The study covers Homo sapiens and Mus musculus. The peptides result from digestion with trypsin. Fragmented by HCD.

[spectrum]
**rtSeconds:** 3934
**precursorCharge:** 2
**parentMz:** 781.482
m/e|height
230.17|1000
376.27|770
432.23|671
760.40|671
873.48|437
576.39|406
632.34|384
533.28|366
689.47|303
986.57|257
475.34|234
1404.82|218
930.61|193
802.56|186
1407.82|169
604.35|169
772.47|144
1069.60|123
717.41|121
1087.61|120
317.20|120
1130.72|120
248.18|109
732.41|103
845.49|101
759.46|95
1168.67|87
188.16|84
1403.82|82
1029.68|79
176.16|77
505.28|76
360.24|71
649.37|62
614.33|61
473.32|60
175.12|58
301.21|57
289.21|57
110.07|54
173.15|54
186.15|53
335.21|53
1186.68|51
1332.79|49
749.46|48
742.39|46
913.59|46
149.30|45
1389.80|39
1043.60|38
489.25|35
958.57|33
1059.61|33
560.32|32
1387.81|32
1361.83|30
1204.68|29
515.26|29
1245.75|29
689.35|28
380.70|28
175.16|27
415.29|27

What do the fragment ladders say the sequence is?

Taking the precursor at m/z 781.482 with its charge of 2+, we get a neutral mass of 1560.949 Da.

For the y series, read from the C-terminus and start from water plus a proton (19.018):
y1 376.27: +357.25 = K(+229.16)
y2 475.34: +99.07 = V
y3 576.39: +101.05 = T
y4 689.47: +113.08 = L/I
y5 802.56: +113.09 = L/I
y6 930.61: +128.05 = Q
y7 1029.68: +99.07 = V
y8 1130.72: +101.04 = T
y9 1245.75: +115.03 = D
MH+ exceeds the last y ion by 316.21, corresponding to S with the terminal +229.16

With a proton (1.007) as the starting point, the b ladder from the N-terminus reads:
b1 317.20: +316.19 = S with the terminal +229.16
b2 432.23: +115.03 = D
b3 533.28: +101.05 = T
b4 632.34: +99.06 = V
b5 760.40: +128.06 = Q
b6 873.48: +113.08 = L/I
b7 986.57: +113.09 = L/I
b8 1087.61: +101.04 = T
b9 1186.68: +99.07 = V
From the last b ion up to MH+ less water: 357.27 = K(+229.16)

The matching sequence is [+229.1629]-SDTVQLLTVK[+229.1629], which has a calculated mass of 1560.949 Da. The ladders do not distinguish L from I.

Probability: 99%
Ions assigned: 230.17 is cleaved tag | 289.21 is a1 | 317.20 is b1 | 376.27 is y1 | 432.23 is b2 | 475.34 is y2 | 505.28 is a3 | 515.26 is b3-H2O | 533.28 is b3 | 576.39 is y3 | 604.35 is a4 | 614.33 is b4-H2O | 632.34 is b4 | 689.47 is y4 | 732.41 is a5 | 742.39 is b5-H2O | 760.40 is b5 | 772.47 is prec-H2O(2+) | 802.56 is y5 | 845.49 is a6 | 873.48 is b6 | 913.59 is y6-NH3 | 930.61 is y6 | 958.57 is a7 | 986.57 is b7 | 1029.68 is y7 | 1069.60 is b8-H2O | 1087.61 is b8 | 1130.72 is y8 | 1168.67 is b9-H2O | 1186.68 is b9 | 1245.75 is y9